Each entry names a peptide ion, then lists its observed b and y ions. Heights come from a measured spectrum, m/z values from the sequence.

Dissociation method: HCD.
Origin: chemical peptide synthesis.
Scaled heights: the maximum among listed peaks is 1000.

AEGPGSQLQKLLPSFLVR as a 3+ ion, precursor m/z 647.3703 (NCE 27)
175.119, 10 <y1>
201.087, 190 <b2>
258.108, 50 <b3>
359.716, 260 <y6^2>
416.258, 20 <y7^2>
498.759, 30 <b10^2>
534.340, 20 <y4>
536.847, 20 <y9^2>
555.301, 140 <b11^2>
611.843, 80 <b12^2>
621.372, 40 <y5>
627.273, 10 <b7>
657.419, 20 <y11^2>
718.425, 1000 <y6>
721.448, 20 <y12^2>
740.357, 10 <b8>
764.964, 30 <y13^2>
793.475, 50 <y14^2>
831.509, 70 <y7>
842.001, 140 <y15^2>
868.416, 40 <b9>
870.512, 590 <y16^2>
935.033, 10 <y17^2>
944.593, 30 <y8>
996.511, 10 <b10>
1072.688, 10 <y9>
1109.595, 30 <b11>
1222.679, 40 <b12>

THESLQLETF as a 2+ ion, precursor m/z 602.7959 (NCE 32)
166.086, 860 <y1>
239.114, 360 <b2>
267.134, 850 <y2>
348.669, 140 <b6^2>
368.156, 240 <b3>
405.211, 40 <b7^2>
455.188, 180 <b4>
520.256, 50 <b9^2>
568.273, 380 <b5>
696.331, 1000 <b6>
809.415, 540 <b7>
938.458, 450 <b8>
1039.505, 90 <b9>

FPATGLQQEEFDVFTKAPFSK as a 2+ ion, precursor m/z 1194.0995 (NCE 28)
234.145, 90 <y2>
245.128, 110 <b2>
316.166, 70 <b3>
417.213, 70 <b4>
478.266, 1000 <y4>
549.303, 520 <y5>
587.319, 110 <b6>
677.398, 140 <y6>
715.377, 150 <b7>
778.446, 220 <y7>
843.436, 110 <b8>
900.944, 50 <y15^2>
925.514, 170 <y8>
955.470, 100 <b17^2>
972.479, 100 <b9>
985.997, 90 <y17^2>
1024.583, 170 <y9>
1036.520, 230 <y18^2>
1072.039, 100 <y19^2>
1077.531, 30 <b19^2>
1101.521, 70 <b10>
1120.565, 300 <y20^2>
1121.047, 390 <b20^2>
1139.609, 100 <y10>
1248.589, 60 <b11>
1286.678, 100 <y11>
1363.616, 170 <b12>
1415.721, 120 <y12>
1462.685, 80 <b13>
1544.763, 130 <y13>
1609.753, 50 <b14>
1672.822, 80 <y14>
1800.880, 80 <y15>
1838.896, 70 <b16>
1909.933, 160 <b17>

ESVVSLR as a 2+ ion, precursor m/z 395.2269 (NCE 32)
175.119, 520 <y1>
217.082, 50 <b2>
288.203, 130 <y2>
375.235, 1000 <y3>
474.303, 860 <y4>
573.372, 250 <y5>
660.404, 90 <y6>

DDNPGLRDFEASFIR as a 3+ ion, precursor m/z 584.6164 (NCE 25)
231.061, 110 <b2>
288.203, 20 <y2>
345.104, 90 <b3>
435.271, 30 <y3>
515.733, 10 <b9^2>
522.303, 80 <y4>
570.793, 50 <y9^2>
580.254, 20 <b10^2>
593.341, 130 <y5>
627.336, 30 <y10^2>
655.846, 150 <y11^2>
704.373, 1000 <y12^2>
722.383, 50 <y6>
761.394, 190 <y13^2>
818.908, 10 <y14^2>
1030.459, 10 <b9>

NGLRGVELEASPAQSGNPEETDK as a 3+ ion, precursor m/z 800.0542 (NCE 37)
147.113, 190 <y1>
172.072, 140 <b2>
262.140, 220 <y2>
363.187, 280 <y3>
420.240, 120 <b8^2>
484.762, 170 <b9^2>
492.230, 320 <y4>
597.347, 130 <b6>
621.273, 100 <y5>
636.789, 100 <y12^2>
718.325, 1000 <y6>
726.389, 700 <b7>
832.368, 140 <y7>
839.473, 480 <b8>
889.390, 360 <y8>
968.516, 930 <b9>
976.422, 820 <y9>
1039.553, 390 <b10>
1104.480, 190 <y10>
1126.585, 760 <b11>
1175.517, 340 <y11>
1272.570, 340 <y12>

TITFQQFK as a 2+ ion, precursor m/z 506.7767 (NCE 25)
147.113, 20 <y1>
215.139, 300 <b2>
294.181, 20 <y2>
316.187, 40 <b3>
399.711, 40 <y6^2>
422.240, 20 <y3>
456.253, 10 <y7^2>
550.298, 60 <y4>
697.367, 120 <y5>
798.414, 1000 <y6>

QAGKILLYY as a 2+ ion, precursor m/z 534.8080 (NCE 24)
182.081, 1000 <y1>
200.103, 104 <b2>
345.145, 1000 <y2>
435.260, 271 <y7^2>
444.271, 292 <b8^2>
458.229, 104 <y3>
571.313, 42 <y4>
611.388, 83 <b6>
684.397, 21 <y5>
724.472, 375 <b7>
869.513, 354 <y7>
887.535, 312 <b8>
940.550, 83 <y8>

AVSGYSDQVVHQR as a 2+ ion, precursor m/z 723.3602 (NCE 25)
171.113, 130 <b2>
175.119, 70 <y1>
258.145, 40 <b3>
303.178, 180 <y2>
315.166, 40 <b4>
440.236, 380 <y3>
441.233, 60 <y7^2>
478.230, 60 <b5>
484.749, 60 <y8^2>
539.305, 210 <y4>
565.262, 30 <b6>
566.281, 60 <y9^2>
594.791, 200 <y10^2>
638.307, 1000 <y11^2>
638.373, 100 <y5>
680.289, 50 <b7>
687.842, 70 <y12^2>
766.432, 140 <y6>
808.347, 40 <b8>
881.459, 110 <y7>
907.416, 80 <b9>
968.491, 290 <y8>
1006.484, 70 <b10>
1131.554, 60 <y9>
1143.543, 80 <b11>
1188.576, 70 <y10>
1271.601, 30 <b12>
1275.608, 180 <y11>

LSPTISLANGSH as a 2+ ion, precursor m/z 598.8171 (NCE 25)
156.077, 20 <y1>
201.123, 40 <b2>
399.224, 20 <b4>
414.173, 20 <y4>
485.210, 60 <y5>
498.759, 1000 <y10^2>
512.308, 20 <b5>
542.275, 60 <y11^2>
598.294, 50 <y6>
685.326, 160 <y7>
798.410, 70 <y8>
899.458, 40 <y9>
996.511, 80 <y10>

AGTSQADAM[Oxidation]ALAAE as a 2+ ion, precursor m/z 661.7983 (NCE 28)
148.060, 850 <y1>
219.098, 1000 <y2>
290.135, 240 <y3>
317.146, 30 <b4>
403.219, 60 <y4>
445.204, 50 <b5>
516.241, 70 <b6>
621.291, 20 <y6>
631.268, 70 <b7>
702.305, 70 <b8>
849.341, 200 <b9>
920.378, 880 <b10>
1033.462, 220 <b11>
1104.499, 180 <b12>
1175.536, 40 <b13>

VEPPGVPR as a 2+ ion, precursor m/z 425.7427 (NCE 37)
175.119, 30 <y1>
229.118, 100 <b2>
263.161, 570 <y5^2>
272.172, 130 <y2>
311.687, 220 <y6^2>
371.240, 30 <y3>
428.262, 280 <y4>
525.314, 1000 <y5>
622.367, 360 <y6>

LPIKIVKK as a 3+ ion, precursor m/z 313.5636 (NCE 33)
147.113, 1000 <y1>
211.144, 430 <b2>
275.208, 640 <y2>
324.228, 70 <b3>
374.276, 310 <y3>
452.323, 180 <b4>
487.360, 340 <y4>
615.455, 110 <y5>